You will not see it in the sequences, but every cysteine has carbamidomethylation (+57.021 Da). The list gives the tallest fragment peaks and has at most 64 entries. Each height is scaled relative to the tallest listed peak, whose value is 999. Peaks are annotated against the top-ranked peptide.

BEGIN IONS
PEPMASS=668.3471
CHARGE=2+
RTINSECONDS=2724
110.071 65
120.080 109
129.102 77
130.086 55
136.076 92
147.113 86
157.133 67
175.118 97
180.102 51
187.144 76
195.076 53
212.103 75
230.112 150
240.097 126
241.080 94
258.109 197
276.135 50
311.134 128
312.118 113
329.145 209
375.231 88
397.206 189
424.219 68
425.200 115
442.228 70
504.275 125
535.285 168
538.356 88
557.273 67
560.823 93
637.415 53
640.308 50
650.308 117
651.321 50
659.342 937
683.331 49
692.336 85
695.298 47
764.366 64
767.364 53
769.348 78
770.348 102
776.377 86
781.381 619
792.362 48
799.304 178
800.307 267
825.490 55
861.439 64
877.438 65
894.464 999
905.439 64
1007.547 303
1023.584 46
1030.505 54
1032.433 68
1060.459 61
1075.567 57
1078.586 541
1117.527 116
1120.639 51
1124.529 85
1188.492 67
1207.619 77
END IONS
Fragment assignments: 175.118 is y1; 375.231 is y3; 504.275 is y4; 781.381 is y6; 894.464 is y7; 1007.547 is y8; 1078.586 is y9; 1207.619 is y10; 258.109 is b2; 329.145 is b3; 442.228 is b4; 650.308 is y5-NH3; 877.438 is y7-NH3; 240.097 is b2-H2O; 241.080 is b2-NH3; 311.134 is b3-H2O; 312.118 is b3-NH3; 424.219 is b4-H2O; 425.200 is b4-NH3; 230.112 is a2; 659.342 is p-H2O++; 136.076 is imm. Y
Assignment: QEAILNYESLR
Reliability: 0.99
Next best: none
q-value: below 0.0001
From protein: GRIP and coiled-coil domain-containing protein 2 (GCC2, Q8IWJ2)
Protein positions: 474-484
Protein's organism: Homo sapiens
Stretches of unproven order: N6-Y7, S9-L10

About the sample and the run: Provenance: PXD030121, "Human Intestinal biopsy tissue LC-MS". Organism: Homo sapiens. Sample conditions: material: colon biopsy tissue; clinical group: severe ulcerative colitis; treatment: none (no infliximab history). The proteins underwent trypsin digestion. The fragmentation method was HCD, and the measurements were made on Orbitrap Exploris 480.